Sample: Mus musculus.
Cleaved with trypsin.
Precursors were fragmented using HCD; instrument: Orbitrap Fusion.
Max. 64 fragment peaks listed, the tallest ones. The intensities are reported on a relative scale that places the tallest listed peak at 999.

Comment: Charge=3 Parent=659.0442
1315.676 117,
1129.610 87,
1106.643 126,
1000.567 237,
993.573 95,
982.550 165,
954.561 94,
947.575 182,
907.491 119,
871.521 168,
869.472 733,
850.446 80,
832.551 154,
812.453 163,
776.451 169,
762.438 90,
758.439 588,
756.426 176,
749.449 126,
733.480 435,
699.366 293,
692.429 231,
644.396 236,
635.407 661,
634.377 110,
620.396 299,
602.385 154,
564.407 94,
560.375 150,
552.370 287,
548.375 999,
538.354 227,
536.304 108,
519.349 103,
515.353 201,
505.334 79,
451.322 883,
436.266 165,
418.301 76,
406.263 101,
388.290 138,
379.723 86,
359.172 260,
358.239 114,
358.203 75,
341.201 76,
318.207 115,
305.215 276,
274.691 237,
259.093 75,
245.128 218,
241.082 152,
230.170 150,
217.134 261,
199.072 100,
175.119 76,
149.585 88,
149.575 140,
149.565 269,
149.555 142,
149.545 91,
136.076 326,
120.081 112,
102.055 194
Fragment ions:
451.32 y1 +K[TMTpro]
538.35 y2 +S
635.41 y3 +P
318.21 y3++
749.45 y4 +N
993.57 y6 +PF
536.30 b3 +[TMTpro]-GSS
699.37 b4 +Y
812.45 b5 +L
869.47 b6 +G
982.55 b7 +I
954.56 a7
359.17 int PFN
120.08 immonium F
136.08 immonium Y
305.22 cleaved tag
Sequence: [TMTpro]-GSSYLGIPFNPSK[TMTpro]
Match confidence: confident, 99%
PTMs: a TMTpro tag on the N-terminus and a TMTpro tag on K13
Elemental formula: C79[13C]14H145N17[15N]4O25
Calculated monoisotopic mass: 1974.1072 Da
Precursor mass error: +1.8 ppm
Share of listed intensity explained: 35%
Backbone bonds with an ion: 9 of 12
Source protein: Geranylgeranyl transferase type-1 subunit beta (Pggt1b, Q8BUY9)
Organism: Mus musculus
Precursor neutral mass: 1974.111 Da
Residues whose order the peaks leave open: G1-S3, P8-F9
Probable second peptide in the scan: [TMTpro]-PLENLEEEGLPK[TMTpro], charge 3, m/z 659.38; its peaks: b2 515.35, y2 548.38, b3 644.40, b4 758.44, b5 871.52, b6 1000.57, b7 1129.61, b9 1315.68